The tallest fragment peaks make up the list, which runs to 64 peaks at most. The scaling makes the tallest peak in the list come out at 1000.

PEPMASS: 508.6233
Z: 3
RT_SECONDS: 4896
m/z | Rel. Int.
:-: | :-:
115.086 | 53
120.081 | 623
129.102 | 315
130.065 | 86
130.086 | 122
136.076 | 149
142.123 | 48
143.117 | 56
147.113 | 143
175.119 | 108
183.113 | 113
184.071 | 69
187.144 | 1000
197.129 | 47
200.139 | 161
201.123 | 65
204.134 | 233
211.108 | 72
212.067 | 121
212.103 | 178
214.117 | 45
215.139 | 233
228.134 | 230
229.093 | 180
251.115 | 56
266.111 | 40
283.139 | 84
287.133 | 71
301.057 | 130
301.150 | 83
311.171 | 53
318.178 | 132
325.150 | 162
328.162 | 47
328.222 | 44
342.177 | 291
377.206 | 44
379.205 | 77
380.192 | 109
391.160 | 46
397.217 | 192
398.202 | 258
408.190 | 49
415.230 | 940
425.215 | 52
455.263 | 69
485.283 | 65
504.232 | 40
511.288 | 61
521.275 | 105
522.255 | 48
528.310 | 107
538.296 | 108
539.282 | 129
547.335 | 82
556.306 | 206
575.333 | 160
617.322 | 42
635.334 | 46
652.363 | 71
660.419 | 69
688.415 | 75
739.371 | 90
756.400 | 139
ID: TILNNLVNNLPNGK
Certainty: confident, 99%
Chemical formula: C66H114N20O21
Calculated mass: 1522.8467 Da
Share of listed intensity explained: 64%
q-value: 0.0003
Protein match: Ribosomal RNA small subunit methyltransferase A (rsmA, A0A0B6A743)
Residues the ladder does not order: T1-I2, L6-V7
Fragment assignments: y1 at 147.113 | y2 at 204.134 | y3 at 318.178 | y4 at 415.230 | y5 at 528.310 | y7 at 756.400 | b2 at 215.139 | b3 at 328.222 | b5 at 556.306 | y1-H2O at 129.102 | y1-NH3 at 130.086 | y3-NH3 at 301.150 | y4-H2O at 397.217 | y4-NH3 at 398.202 | y5-NH3 at 511.288 | y7-NH3 at 739.371 | b2-H2O at 197.129 | b5-H2O at 538.296 | b5-NH3 at 539.282 | b6-NH3 at 652.363 | a2 at 187.144 | internal LN-CO at 200.139 | internal PN at 212.103 | internal VN at 214.117 | internal LN at 228.134 | internal NN at 229.093 | internal VNN at 328.162 | internal LNN at 342.177 | internal ILNN at 455.263

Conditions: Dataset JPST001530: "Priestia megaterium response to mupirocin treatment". Species sampled: Priestia megaterium NBRC 15308 = ATCC 14581. The study examines the expression of two isoleucyl-tRNA synthetase genes (ileS1, constitutive; ileS2, stress-induced and conferring mupirocin resistance) in Priestia megaterium. Cells were grown under control conditions and with mupirocin, and their proteomes were analysed. The protease here was trypsin. MS/MS acquired on Q Exactive.